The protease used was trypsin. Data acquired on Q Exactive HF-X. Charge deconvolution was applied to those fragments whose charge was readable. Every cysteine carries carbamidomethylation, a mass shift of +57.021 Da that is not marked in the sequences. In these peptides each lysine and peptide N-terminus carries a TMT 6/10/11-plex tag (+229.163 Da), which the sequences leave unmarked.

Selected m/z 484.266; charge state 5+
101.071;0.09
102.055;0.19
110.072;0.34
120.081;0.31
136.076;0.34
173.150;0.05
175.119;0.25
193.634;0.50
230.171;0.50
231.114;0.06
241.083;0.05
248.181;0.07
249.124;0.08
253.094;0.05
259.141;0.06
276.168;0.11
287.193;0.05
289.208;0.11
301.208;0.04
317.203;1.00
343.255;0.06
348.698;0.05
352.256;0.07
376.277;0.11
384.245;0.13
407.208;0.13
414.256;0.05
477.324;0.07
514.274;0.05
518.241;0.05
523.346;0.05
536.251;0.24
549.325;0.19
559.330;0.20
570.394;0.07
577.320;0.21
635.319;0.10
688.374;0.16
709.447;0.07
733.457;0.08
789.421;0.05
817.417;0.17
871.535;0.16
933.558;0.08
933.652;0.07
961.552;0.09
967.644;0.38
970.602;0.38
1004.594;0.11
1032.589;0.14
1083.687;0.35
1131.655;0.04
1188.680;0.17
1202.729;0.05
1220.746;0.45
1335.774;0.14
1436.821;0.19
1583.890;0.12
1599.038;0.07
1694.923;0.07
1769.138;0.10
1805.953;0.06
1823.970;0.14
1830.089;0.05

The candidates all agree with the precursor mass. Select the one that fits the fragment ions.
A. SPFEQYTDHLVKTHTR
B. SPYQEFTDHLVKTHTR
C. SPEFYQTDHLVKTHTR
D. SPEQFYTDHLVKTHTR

Choice B, SPYQEFTDHLVKTHTR. How many b and y ions does each candidate match? 11 for A, 13 for B, 11 for C and 11 for D.

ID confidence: very strong, 99%
Assigned peaks: 101.071: immonium Q, 102.055: immonium E, 110.072: immonium H, 120.081: immonium F, 136.076: immonium Y, 175.119: y1, 230.171: intact tag, 231.114: int. FT-H2O, 249.124: int. FT, 253.094: int. DH, 259.141: y2-NH3, 276.168: y2, 289.208: a1, 317.203: b1, 414.256: b2, 514.274: y4, 549.325: a3, 577.320: b3, 871.535: y5, 970.602: y6, 1083.687: y7, 1202.729: y8-H2O, 1220.746: y8, 1335.774: y9, 1436.821: y10, 1583.890: y11, 1694.923: y12-H2O, 1823.970: y13-NH3